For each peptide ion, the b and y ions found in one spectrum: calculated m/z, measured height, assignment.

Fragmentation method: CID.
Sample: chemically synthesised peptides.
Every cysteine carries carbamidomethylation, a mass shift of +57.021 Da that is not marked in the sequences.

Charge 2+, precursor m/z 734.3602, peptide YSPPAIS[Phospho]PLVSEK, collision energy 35
1120.5649: 2 (y10)
952.4751: 1 (y8)
839.3911: 4 (y7)
672.3926: 2 (y6)
629.3293: 4 (b6)
609.3125: 100 (y11^2+)
560.7861: 11 (y10^2+)
516.2453: 1 (b5)
363.1874: 3 (y3)

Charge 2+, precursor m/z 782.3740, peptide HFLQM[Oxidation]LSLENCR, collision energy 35
1426.6818: 15 (y11)
1389.6290: 7 (b11)
1279.6133: 100 (y10)
1229.5983: 4 (b10)
1166.5293: 48 (y9)
1115.5554: 22 (b9)
1038.4707: 37 (y8)
986.5128: 15 (b8)
891.4353: 41 (y7)
873.4287: 11 (b7)
778.3512: 7 (y6)
713.8445: 19 (y11^2+)
691.3192: 30 (y5)
673.3126: 19 (b5)
640.3103: 4 (y10^2+)
583.7682: 4 (y9^2+)
578.2351: 33 (y4)
526.2772: 19 (b4)
449.1925: 44 (y3)
398.2187: 15 (b3)
389.6793: 4 (y6^2+)
335.1496: 7 (y2)
285.1346: 67 (b2)

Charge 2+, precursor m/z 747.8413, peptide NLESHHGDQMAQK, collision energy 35
1348.5698: 6 (b12)
1267.5485: 11 (y11)
1220.5114: 42 (b11)
1149.4742: 19 (b10)
1138.5059: 28 (y10)
1051.4738: 25 (y9)
1018.4337: 14 (b9)
914.4149: 81 (y8)
890.3751: 78 (b8)
777.3560: 67 (y7)
775.3482: 6 (b7)
720.3345: 17 (y6)
718.3267: 44 (b6)
690.8199: 25 (y12^2+)
674.7886: 100 (b12^2+)
634.2778: 58 (y11^2+)
610.7593: 19 (b11^2+)
605.3076: 47 (y5)
581.2678: 25 (b5)
575.2407: 25 (b10^2+)
569.7565: 42 (y10^2+)
526.2405: 14 (y9^2+)
509.7205: 17 (b9^2+)
477.2490: 17 (y4)
457.7111: 6 (y8^2+)
357.1768: 17 (b3)
346.2085: 14 (y3)
275.1714: 6 (y2)

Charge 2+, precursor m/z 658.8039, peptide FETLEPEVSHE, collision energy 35
1169.5321: 2 (y10)
1040.4895: 36 (y9)
945.4564: 3 (b8)
939.4418: 13 (y8)
846.3880: 2 (b7)
826.3577: 30 (y7)
697.3151: 100 (y6)
620.2926: 31 (b5)
600.2624: 3 (y5)
585.2773: 7 (b10^2+)
520.7484: 6 (y9^2+)
491.2500: 5 (b4)
471.2198: 4 (y4)
470.2245: 1 (y8^2+)
378.1660: 9 (b3)
372.1514: 4 (y3)
285.1194: 2 (y2)
277.1183: 15 (b2)